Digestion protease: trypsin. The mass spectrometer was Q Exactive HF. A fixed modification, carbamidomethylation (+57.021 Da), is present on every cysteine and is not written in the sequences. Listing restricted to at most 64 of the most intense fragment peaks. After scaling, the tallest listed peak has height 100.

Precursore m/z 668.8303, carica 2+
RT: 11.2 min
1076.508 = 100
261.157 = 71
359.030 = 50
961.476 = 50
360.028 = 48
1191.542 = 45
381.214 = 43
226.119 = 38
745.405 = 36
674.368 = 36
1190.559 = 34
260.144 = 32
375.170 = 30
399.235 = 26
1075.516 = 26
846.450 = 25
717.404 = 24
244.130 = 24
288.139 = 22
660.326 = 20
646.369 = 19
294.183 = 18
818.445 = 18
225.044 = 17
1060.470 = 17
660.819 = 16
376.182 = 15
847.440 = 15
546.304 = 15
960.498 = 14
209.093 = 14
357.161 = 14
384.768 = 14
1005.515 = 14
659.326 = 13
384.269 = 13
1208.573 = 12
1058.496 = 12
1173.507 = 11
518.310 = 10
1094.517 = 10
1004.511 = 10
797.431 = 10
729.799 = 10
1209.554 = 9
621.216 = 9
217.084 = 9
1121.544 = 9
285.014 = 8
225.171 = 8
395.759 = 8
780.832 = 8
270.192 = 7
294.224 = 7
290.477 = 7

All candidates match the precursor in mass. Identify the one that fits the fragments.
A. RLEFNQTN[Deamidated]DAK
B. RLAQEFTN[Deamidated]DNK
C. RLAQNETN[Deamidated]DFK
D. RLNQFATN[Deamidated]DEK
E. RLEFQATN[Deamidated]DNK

E = RLEFQATN[Deamidated]DNK. How many b and y ions match? 4 for A, 8 for B, 3 for C, 2 for D and 11 for E.

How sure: 0.99
Assignments: 261.157 y2 | 376.182 y3 | 270.192 b2 | 399.235 b3 | 546.304 b4 | 674.368 b5 | 745.405 b6 | 846.450 b7 | 961.476 b8 | 1076.508 b9 | 1190.559 b10 | 244.130 y2-NH3 | 1058.496 b9-H2O | 1173.507 b10-NH3 | 518.310 a4 | 646.369 a5 | 717.404 a6 | 660.326 p-NH3++ | 217.084 TN[Deamidated] internal